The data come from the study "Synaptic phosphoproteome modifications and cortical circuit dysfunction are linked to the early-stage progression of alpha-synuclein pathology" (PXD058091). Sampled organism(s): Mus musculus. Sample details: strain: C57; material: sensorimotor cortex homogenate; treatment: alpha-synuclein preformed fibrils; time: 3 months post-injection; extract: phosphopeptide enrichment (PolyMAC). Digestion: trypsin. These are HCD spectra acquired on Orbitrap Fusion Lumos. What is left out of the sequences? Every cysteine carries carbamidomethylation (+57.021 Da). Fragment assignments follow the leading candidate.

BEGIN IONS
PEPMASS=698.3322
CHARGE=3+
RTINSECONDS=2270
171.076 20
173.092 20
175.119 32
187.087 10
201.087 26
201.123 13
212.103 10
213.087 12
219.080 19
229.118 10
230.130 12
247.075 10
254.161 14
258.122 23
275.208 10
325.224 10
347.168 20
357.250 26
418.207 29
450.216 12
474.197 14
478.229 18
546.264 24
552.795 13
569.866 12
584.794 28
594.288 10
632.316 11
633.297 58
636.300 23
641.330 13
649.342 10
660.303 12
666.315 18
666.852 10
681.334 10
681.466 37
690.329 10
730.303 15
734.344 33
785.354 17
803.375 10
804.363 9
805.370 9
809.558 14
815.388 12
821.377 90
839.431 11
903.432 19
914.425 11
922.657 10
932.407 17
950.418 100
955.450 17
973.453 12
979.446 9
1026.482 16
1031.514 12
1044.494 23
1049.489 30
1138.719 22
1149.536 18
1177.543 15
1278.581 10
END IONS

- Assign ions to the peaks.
  175.119 = y1, 347.168 = y3, 418.207 = y4, 546.264 = y5, 633.297 = y6, 734.344 = y7, 821.377 = y8, 950.418 = y9, 1049.489 = y10, 1177.543 = y12, 1278.581 = y13, 201.087 = b2, 815.388 = b9, 973.453 = b11, 1044.494 = b12, 803.375 = y8-H2O, 932.407 = y9-H2O, 666.315 = y14-H2O++, 955.450 = b11-H2O, 1026.482 = b12-H2O, 173.092 = a2, 201.123 = internal LS, 229.118 = internal VE

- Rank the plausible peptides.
  1. AEGATLSNATGAVESTSQAGDR	0.99

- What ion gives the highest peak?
  m/z 950.418 is assigned as y9, that is, the last 9 residues (ESTSQAGDR), charge 1+.

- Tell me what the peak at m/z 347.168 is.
  At m/z 347.168 the ion is y3, which denotes the last 3 residues (GDR), charge 1+.

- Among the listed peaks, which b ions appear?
  b2, b9, b11 and b12.